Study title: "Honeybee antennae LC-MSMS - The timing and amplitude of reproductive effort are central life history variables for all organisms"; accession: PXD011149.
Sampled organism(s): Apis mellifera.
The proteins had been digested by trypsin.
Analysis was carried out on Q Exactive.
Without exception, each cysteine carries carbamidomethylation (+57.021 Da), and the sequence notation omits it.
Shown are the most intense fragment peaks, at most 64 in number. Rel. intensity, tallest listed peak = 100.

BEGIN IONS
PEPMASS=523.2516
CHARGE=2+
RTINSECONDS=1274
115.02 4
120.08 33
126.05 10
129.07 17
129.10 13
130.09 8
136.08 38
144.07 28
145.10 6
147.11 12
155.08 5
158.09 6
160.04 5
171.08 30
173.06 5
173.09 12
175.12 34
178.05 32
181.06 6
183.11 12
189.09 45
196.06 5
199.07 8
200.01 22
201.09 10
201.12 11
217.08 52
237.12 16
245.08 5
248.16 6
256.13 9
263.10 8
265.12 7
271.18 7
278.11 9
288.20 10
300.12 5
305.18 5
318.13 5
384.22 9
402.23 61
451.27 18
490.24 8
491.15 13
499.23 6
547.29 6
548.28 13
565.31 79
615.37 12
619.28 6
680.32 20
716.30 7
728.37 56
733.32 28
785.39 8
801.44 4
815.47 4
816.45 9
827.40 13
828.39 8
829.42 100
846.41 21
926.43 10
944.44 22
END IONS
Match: TDTYNYLR [near certain]
Share of listed intensity explained: 49%
Taxon: Apis mellifera
Observed mass: 1044.489 Da
Residues whose order the peaks leave open: none
Fragment matches:
Y immonium	136.08
y1-17	158.09
y1	175.12
a2	189.09
b2-18	199.07
b2	217.08
int. TY-28	237.12
int. TY	265.12
y2-17	271.18
int. YN	278.11
y2	288.20
b3-18	300.12
b3	318.13
y3	451.27
y4-17	548.28
y4	565.31
y5	728.37
y6	829.42
y7-18	926.43
y7	944.44
Likely co-fragmented peptide: AEINEWER [z=2] - b2 201.09, y3 490.24, y4 619.28, y5 733.32, y6 846.41